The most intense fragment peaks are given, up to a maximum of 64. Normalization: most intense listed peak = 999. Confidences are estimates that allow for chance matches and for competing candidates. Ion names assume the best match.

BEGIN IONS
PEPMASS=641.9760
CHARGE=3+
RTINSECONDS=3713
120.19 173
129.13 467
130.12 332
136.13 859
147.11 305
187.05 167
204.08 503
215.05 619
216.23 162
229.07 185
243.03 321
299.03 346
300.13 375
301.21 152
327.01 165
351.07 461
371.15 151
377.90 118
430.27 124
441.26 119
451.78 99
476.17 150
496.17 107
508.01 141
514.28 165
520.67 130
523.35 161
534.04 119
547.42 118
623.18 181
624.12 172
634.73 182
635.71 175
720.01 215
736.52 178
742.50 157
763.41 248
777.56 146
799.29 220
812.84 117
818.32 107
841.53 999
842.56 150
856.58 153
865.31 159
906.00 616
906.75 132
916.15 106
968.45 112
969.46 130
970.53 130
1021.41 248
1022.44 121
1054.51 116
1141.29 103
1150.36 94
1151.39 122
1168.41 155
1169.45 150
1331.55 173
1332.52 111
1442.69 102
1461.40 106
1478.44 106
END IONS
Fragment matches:
mz,ion
147.11,y1 +K
204.08,y2 +G
351.07,y3 +F
514.28,y4 +Y
763.41,y12++
812.84,y13++ +V
841.53,y14++ +G
906.00,y15++ +E
243.03,b2 +IE
300.13,b3 +G
129.13,y1-H2O
187.05,y2-NH3
496.17,y4-H2O
215.05,a2
371.15,a4
136.13,Y immonium
Sequence: IEGVYARDETEFYFGK
Reliability: confident, 99%
Other contenders: n/a
Modified residues: none | Elemental formula: C89H126N20O28 | Matched intensity: 47% | Bond coverage: 8 of 15 | Precursor neutral mass: 1922.906 Da | Residues the ladder does not order: Y5-F12

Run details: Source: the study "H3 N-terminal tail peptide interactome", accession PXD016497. The sample analysed here came from Xenopus laevis. The sample: material: egg extract; extract: biotinylated H3.3 N-terminal tail peptide pull-down, streptavidin beads. The peptides result from digestion with trypsin. Which instrument and fragmentation? Orbitrap Fusion and HCD. Fragment masses are of low resolution, good to about 0.5 m/z.